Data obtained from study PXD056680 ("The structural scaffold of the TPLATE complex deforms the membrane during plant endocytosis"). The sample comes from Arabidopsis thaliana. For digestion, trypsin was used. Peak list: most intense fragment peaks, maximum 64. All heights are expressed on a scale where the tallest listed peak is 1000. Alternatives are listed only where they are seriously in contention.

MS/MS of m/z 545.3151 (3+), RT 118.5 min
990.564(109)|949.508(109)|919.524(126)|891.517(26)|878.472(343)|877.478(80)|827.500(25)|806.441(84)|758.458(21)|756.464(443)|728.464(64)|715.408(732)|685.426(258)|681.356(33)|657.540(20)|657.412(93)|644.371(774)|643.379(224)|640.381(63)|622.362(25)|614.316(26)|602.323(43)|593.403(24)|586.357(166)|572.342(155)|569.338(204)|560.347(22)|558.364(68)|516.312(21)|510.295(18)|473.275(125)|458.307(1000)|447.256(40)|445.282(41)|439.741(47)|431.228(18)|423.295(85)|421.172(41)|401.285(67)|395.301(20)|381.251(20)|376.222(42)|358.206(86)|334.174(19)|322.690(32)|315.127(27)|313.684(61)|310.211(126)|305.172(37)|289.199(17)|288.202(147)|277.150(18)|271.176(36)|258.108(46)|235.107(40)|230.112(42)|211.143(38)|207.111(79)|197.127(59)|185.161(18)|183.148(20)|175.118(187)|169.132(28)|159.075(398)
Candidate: LPVLYVAYAE[Carbamidomethyl]GLIR
Chance of being right: 0.90
Formula: C78H124N18O20
Monoisotopic mass: 1632.9239 Da
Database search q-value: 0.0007
Measured neutral mass: 1632.923 Da
Residues whose order the peaks leave open: L1-P2
Assigned peaks:
| m/z | ion |
|---|---|
| 458.307 | y4 |
| 644.371 | y5 |
| 715.408 | y6 |
| 756.464 | b7 |
| 878.472 | y7 |
| 685.426 | b6 |
| 643.379 | internal PVLYVA |
| 175.118 | y1 |
| 586.357 | b5 |
| 572.342 | internal PVLYV |
| 288.202 | y2 |
| 919.524 | b8 |
| 310.211 | b3 |
| 473.275 | internal PVLY |
| 949.508 | y8 |
| 990.564 | b9 |
| 358.206 | y6^2 |
| 423.295 | b4 |
| 207.111 | internal AY-28 |
| 558.364 | a5 |
| 401.285 | y3 |
| 728.464 | a7 |
| 313.684 | y5-18^2 |
| 197.127 | internal PV |
| 439.741 | y7^2 |
| 258.108 | internal AE[Carbamidomethyl] |
| 230.112 | internal AE[Carbamidomethyl]-28 |
| 376.222 | internal VLY |
| 421.172 | internal YAE[Carbamidomethyl] |
| 447.256 | internal LYVA |
| 235.107 | internal AY |
| 211.143 | b2 |
| 271.176 | y2-17 |
| 322.690 | y5^2 |
| 169.132 | internal PV-28 |
| 315.127 | internal AE[Carbamidomethyl]G |
| 183.148 | a2 |
| 395.301 | a4 |
| 334.174 | internal YVA |
| 431.228 | y7-17^2 |